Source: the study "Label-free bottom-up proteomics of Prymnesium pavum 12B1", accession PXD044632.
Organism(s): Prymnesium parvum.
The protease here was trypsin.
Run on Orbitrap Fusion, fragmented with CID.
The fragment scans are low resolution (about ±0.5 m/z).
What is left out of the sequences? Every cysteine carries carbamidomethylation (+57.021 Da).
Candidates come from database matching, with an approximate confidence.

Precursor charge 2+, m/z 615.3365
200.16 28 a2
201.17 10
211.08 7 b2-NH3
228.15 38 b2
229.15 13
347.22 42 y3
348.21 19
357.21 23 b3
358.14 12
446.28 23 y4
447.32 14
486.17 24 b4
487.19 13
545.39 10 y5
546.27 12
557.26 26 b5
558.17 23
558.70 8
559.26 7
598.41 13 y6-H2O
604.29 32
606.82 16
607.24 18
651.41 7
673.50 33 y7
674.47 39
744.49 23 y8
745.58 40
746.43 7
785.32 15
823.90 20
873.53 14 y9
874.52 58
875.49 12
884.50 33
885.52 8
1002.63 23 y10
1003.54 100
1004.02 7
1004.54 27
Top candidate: NLEEAGAVVSLK (confidence 99%)
Chemical formula: C53H92N14O19
Calculated monoisotopic mass: 1228.6663 Da
Precursor mass error: -6.4 ppm
Explained intensity: 36%
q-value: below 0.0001
Protein: Uncharacterized protein (AB1Y20_021241, A0AB34JKY8)
Taxon: Prymnesium parvum
Measured neutral mass: 1228.658 Da
Residues whose order the peaks leave open: N1-L2, G6-A7, S10-K12